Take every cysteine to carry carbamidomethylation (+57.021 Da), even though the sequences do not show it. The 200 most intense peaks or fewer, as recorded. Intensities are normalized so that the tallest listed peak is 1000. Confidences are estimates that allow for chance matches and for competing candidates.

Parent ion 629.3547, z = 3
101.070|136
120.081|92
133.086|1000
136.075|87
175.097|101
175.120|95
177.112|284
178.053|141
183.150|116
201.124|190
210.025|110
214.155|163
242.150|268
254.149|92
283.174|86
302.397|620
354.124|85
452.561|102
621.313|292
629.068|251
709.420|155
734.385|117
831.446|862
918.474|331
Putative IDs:
1. QIISLATIQSPLGNQFR: 90%
Modifications: none
Theoretical neutral mass: 1885.0421 Da
Precursor error: +0.1 ppm
Intensity explained: 47%
Bond coverage: 6 of 16
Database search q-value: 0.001
Stretches of unproven order: Q1-I2, I3-Q9, G13-F16
Fragment assignments: {"101.070": "a1", "120.081": "immonium F", "175.120": "y1", "201.124": "int IS", "214.155": "a2", "242.150": "b2", "621.313": "y5", "709.420": "b7-H2O", "734.385": "y6", "831.446": "y7", "918.474": "y8"}

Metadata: Cleaved with trypsin. Measurements were performed with Orbitrap Fusion as the instrument. Fragment peaks have been charge-reduced to 1+ wherever their charge could be determined.